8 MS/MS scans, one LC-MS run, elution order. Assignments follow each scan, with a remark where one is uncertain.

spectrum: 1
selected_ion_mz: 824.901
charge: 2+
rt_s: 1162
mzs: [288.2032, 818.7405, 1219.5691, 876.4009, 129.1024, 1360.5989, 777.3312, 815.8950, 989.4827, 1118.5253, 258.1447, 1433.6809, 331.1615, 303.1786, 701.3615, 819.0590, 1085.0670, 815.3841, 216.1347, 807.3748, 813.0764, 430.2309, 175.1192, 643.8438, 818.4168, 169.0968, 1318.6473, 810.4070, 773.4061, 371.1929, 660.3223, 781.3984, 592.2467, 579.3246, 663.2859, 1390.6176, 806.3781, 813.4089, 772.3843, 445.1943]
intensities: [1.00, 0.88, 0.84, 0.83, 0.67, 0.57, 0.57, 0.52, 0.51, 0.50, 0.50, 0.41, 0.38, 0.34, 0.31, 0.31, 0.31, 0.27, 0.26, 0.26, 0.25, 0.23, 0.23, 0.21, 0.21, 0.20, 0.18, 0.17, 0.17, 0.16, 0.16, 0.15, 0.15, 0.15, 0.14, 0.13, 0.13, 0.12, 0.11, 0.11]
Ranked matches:
  SKDVTEIVNAC[Propionamide]DAGR: likely, 70%
Fragment matches: 175.1192 (y(1)) | 216.1347 (b(2)) | 303.1786 (y(3)) | 331.1615 (b(3)) | 430.2309 (b(4)) | 445.1943 (int(DVTE)) | 592.2467 (y(5)) | 660.3223 (b(6)) | 663.2859 (y(6)) | 772.3843 (y(14)-H2O++) | 773.4061 (b(7)) | 777.3312 (y(7)) | 815.8950 (prec-H2O++) | 876.4009 (y(8)) | 989.4827 (y(9)) | 1118.5253 (y(10)) | 1219.5691 (y(11)) | 1318.6473 (y(12)) | 1433.6809 (y(13))

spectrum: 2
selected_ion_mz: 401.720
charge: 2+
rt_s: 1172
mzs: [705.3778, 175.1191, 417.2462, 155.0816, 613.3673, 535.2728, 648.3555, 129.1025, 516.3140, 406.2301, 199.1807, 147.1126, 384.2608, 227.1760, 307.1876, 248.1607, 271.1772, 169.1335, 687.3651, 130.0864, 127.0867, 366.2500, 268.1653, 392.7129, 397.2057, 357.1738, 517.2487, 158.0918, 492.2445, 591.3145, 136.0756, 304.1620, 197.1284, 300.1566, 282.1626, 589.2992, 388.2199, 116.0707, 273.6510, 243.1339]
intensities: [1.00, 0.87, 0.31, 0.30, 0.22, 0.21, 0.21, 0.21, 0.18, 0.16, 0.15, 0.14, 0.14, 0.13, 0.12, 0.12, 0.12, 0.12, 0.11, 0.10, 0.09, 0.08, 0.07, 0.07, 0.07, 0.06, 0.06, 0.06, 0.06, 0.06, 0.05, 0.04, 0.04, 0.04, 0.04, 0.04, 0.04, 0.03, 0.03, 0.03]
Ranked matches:
  PGIEGTTK: near certain, 99%
Calculated mass: 801.4232 Da; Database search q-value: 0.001; Protein match: Transketolase (Amuc_0530, B2UNZ8)
Fragment matches: 127.0867 (a(2)) | 129.1025 (y(1)-H2O) | 130.0864 (y(1)-NH3) | 147.1126 (y(1)) | 155.0816 (b(2)) | 243.1339 (int(IE)) | 248.1607 (y(2)) | 268.1653 (b(3)) | 300.1566 (int(GIE)) | 357.1738 (int(GIEG)) | 388.2199 (y(4)-H2O) | 392.7129 (prec-H2O++) | 397.2057 (b(4)) | 406.2301 (y(4)) | 535.2728 (y(5)) | 648.3555 (y(6)) | 687.3651 (y(7)-H2O) | 705.3778 (y(7))

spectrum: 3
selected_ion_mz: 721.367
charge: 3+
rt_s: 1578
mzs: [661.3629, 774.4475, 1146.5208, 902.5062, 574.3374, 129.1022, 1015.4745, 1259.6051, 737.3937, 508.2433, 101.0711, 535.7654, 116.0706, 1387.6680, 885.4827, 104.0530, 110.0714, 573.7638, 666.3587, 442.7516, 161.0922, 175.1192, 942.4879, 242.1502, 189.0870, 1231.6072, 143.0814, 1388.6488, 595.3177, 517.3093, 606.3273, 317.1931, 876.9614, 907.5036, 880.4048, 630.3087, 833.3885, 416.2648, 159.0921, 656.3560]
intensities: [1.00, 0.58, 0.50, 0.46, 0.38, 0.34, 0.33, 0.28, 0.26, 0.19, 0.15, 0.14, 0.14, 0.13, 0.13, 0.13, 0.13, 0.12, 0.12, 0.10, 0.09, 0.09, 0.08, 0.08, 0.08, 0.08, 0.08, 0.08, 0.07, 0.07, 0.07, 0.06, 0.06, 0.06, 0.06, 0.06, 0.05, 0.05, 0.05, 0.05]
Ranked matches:
  ASQQLRSEDMIQISGTVAAR with an M+1 precursor: very likely, 90%
Calculated mass: 2160.0957 Da; Protein match: Aspartate--tRNA(Asp/Asn) ligase (aspS, B2UKU7)
Fragment matches: 101.0711 (immonium Q) | 104.0530 (immonium M) | 143.0814 (int(AA)) | 175.1192 (y(1)) | 242.1502 (int(QL)) | 317.1931 (y(3)) | 416.2648 (y(4)) | 442.7516 (y(9)-H2O++) | 508.2433 (b(9)++) | 517.3093 (y(5)) | 573.7638 (b(10)++) | 630.3087 (b(11)++) | 661.3629 (y(7)) | 774.4475 (y(8)) | 885.4827 (y(9)-NH3) | 902.5062 (y(9)) | 1015.4745 (b(9)) | 1146.5208 (b(10)) | 1231.6072 (a(11)) | 1259.6051 (b(11)) | 1387.6680 (b(12))

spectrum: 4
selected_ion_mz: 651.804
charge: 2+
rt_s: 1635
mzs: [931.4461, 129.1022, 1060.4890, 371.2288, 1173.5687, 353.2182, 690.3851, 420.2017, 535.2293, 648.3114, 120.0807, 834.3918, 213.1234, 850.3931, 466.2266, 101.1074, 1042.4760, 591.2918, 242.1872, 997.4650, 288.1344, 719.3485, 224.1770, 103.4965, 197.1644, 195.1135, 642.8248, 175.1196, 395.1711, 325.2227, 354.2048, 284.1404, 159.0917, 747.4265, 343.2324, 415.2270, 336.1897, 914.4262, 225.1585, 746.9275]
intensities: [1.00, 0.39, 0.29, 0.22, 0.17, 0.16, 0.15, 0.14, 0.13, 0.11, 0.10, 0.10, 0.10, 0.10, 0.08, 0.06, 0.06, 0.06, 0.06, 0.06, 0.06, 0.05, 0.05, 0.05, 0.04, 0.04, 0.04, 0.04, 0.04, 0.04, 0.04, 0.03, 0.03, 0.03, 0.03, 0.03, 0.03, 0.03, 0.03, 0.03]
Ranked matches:
  GTFFMQGC[Propionamide]NVK: long shot, 35%
Fragment matches: 101.1074 (immonium K) | 120.0807 (immonium F) | 129.1022 (y(1)-H2O) | 288.1344 (b(3)-H2O) | 591.2918 (y(5)) | 719.3485 (y(6)) | 850.3931 (y(7)) | 997.4650 (y(8))

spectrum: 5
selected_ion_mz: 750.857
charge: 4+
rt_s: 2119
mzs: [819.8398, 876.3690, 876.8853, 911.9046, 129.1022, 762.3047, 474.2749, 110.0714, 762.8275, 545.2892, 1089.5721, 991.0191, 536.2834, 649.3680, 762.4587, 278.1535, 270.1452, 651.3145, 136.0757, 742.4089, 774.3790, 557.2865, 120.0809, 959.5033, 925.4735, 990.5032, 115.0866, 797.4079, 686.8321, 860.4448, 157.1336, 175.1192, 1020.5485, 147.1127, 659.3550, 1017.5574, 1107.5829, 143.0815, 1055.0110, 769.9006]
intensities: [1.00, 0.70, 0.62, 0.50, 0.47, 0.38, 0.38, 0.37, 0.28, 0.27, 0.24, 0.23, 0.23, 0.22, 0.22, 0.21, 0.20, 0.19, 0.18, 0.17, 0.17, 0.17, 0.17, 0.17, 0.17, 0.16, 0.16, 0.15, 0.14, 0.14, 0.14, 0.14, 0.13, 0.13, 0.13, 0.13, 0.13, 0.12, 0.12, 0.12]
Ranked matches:
  DGIIHLINSGSAALDGCM[Oxidation]ACT[Dehydrated]GKDGQPVMK: long shot, 25%
  DGIIHLINSGSAALD[Dehydrated]GCM[Oxidation]ACTGKDGQPVMK: long shot, 10%
The peaks do not settle the modification site.
Fragment matches (top candidate): 110.0714 (immonium H) | 115.0866 (int(AA-CO)) | 129.1022 (y(1)-H2O) | 143.0815 (int(AA)) | 147.1127 (y(1)) | 278.1535 (y(2)) | 474.2749 (y(4)) | 536.2834 (b(5)) | 545.2892 (b(11)-H2O++) | 649.3680 (b(6)) | 659.3550 (y(6)) | 762.4587 (b(7)) | 774.3790 (y(7)) | 819.8398 (y(16)++) | 911.9046 (y(18)++) | 959.5033 (y(9)) | 1020.5485 (b(10)) | 1089.5721 (b(11)-H2O) | 1107.5829 (b(11))

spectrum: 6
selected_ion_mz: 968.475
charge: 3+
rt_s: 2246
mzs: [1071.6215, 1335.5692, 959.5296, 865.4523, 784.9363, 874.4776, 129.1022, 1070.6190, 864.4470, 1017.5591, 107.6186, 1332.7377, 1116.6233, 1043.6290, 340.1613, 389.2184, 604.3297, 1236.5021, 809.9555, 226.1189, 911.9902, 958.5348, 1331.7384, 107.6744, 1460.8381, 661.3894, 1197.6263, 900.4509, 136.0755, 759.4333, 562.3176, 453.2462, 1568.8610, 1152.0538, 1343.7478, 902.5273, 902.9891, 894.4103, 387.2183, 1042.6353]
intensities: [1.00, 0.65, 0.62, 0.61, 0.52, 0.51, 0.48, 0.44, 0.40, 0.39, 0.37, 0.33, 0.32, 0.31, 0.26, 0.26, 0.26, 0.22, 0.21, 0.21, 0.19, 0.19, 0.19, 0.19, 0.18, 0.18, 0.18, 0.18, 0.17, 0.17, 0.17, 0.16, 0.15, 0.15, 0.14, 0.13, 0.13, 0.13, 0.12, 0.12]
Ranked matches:
  YSMEPSHFEQVPQNLVDQIVSEKAK: very likely, 90%
Calculated mass: 2902.4171 Da; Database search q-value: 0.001; Protein match: Elongation factor G (fusA, B2UMU2)
Fragment matches: 129.1022 (y(1)-H2O) | 136.0755 (immonium Y) | 340.1613 (int(PQN)) | 453.2462 (int(QVPQ)) | 562.3176 (y(5)) | 661.3894 (y(6)) | 784.9363 (y(14)++) | 894.4103 (b(15)++) | 902.5273 (y(8)) | 1017.5591 (y(9)) | 1116.6233 (y(10)) | 1236.5021 (b(10)) | 1335.5692 (b(11)) | 1343.7478 (y(12)) | 1568.8610 (y(14))

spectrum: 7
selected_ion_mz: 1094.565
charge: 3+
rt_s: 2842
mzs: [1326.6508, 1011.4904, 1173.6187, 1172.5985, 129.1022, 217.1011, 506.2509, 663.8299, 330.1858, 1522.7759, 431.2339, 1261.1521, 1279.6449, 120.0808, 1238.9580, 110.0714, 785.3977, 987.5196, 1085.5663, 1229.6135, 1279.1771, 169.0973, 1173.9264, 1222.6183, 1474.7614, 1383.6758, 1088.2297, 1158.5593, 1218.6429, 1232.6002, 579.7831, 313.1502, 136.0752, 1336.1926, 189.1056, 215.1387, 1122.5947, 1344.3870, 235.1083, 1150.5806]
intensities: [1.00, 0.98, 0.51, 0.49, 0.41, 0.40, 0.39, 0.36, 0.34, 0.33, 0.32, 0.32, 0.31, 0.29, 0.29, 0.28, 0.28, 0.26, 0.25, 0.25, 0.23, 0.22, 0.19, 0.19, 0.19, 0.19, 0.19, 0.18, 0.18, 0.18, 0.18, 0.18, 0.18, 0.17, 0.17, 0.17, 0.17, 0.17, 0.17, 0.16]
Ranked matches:
  SFVYNLN[Deamidated]VPSRWGQSPFTNVTIDWTVPR: toss-up, 40%
Fragment matches: 120.0808 (immonium F) | 136.0752 (immonium Y) | 217.1011 (b(2)-H2O) | 235.1083 (b(2)) | 313.1502 (int(QSP)) | 987.5196 (y(8)) | 1172.5985 (y(20)++) | 1279.6449 (y(22)++) | 1336.1926 (y(23)++) | 1474.7614 (y(25)++)

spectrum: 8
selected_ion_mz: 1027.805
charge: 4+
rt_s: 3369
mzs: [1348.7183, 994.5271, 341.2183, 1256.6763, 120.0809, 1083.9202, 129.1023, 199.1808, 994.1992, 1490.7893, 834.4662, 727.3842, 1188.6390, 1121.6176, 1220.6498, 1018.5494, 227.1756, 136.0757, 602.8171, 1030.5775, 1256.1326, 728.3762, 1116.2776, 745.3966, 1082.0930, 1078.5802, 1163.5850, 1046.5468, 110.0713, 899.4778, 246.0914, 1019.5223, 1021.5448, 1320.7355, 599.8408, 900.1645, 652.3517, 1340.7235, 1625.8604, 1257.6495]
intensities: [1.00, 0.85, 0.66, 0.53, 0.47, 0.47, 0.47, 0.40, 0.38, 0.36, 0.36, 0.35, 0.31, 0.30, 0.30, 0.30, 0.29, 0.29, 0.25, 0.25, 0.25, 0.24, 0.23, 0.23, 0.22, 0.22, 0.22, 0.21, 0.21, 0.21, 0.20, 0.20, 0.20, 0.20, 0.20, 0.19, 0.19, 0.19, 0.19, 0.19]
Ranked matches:
  IINMSSVIGLVGNIGQANYAASKAGLIGFTKSLAQEFAPR with an M+1 precursor: long shot, 30%
  IINMSSVIGLVGN[Deamidated]IGQANYAASKAGLIGFTKSLAQEFAPR: long shot, 10%
Either deamidation, or the instrument picked a heavier isotope.
Fragment matches (top candidate): 120.0809 (immonium F) | 136.0757 (immonium Y) | 199.1808 (a(2)) | 227.1756 (b(2)) | 246.0914 (int(NM)) | 341.2183 (b(3)) | 727.3842 (b(7)-H2O) | 728.3762 (b(7)-NH3) | 745.3966 (b(7)) | 899.4778 (y(26)+++) | 994.1992 (y(29)+++) | 994.5271 (y(29)+++ isotope) | 1018.5494 (y(9)) | 1030.5775 (b(31)+++) | 1082.0930 (y(21)++) | 1083.9202 (y(32)+++) | 1121.6176 (y(33)+++) | 1220.6498 (y(23)++) | 1348.7183 (y(26)++) | 1490.7893 (y(29)++)

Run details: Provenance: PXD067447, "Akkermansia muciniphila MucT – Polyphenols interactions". Sample origin: Akkermansia muciniphila ATCC BAA-835. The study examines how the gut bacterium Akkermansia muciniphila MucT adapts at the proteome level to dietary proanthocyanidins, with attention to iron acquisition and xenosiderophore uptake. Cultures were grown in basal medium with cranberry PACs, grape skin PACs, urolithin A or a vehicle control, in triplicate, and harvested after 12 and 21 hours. Conditions of this sample: strain: MucT (ATCC BAA-835); material: cells; medium: basal medium; treatment: vehicle control; time: 21 h. Proteolysis: trypsin. The instrument was Orbitrap Exploris 480, and the fragmentation method was HCD.